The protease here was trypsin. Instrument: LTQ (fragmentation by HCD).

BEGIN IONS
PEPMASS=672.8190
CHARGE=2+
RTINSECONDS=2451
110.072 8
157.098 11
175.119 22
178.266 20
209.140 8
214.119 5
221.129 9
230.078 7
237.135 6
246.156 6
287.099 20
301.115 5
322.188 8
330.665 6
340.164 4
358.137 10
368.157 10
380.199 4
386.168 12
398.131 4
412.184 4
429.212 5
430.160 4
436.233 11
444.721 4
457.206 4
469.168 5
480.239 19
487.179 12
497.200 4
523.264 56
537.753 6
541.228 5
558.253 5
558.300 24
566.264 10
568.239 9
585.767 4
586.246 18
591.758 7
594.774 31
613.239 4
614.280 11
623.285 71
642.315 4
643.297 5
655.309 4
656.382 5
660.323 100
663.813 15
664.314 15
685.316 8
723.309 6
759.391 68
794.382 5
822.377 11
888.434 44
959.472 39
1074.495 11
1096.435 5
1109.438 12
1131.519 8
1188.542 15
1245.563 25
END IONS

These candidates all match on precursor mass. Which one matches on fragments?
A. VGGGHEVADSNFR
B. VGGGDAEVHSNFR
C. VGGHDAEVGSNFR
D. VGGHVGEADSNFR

B.

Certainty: confident
Fragment annotation: 175.119 = y1, 322.188 = y2, 436.233 = y3, 523.264 = y4, 660.323 = y5, 759.391 = y6, 380.199 = y6^2, 888.434 = y7, 444.721 = y7^2, 959.472 = y8, 480.239 = y8^2, 1074.495 = y9, 537.753 = y9^2, 1131.519 = y10, 566.264 = y10^2, 1188.542 = y11, 594.774 = y11^2, 1245.563 = y12, 623.285 = y12^2, 157.098 = b2, 214.119 = b3, 386.168 = b5, 457.206 = b6, 586.246 = b7, 685.316 = b8, 822.377 = b9, 585.767 = b12^2, 642.315 = y5-H2O, 643.297 = y5-NH3, 614.280 = y12-H2O^2, 368.157 = b5-H2O, 568.239 = b7-H2O, 429.212 = a6, 558.253 = a7, 794.382 = a9, 663.813 = parent-H2O^2, 209.140 = int(VH-CO), 230.078 = int(GGD), 237.135 = int(VH), 287.099 = int(GGGD), 301.115 = int(GGDA), 110.072 = immonium H, 664.314 = parent-H2O^2 M+1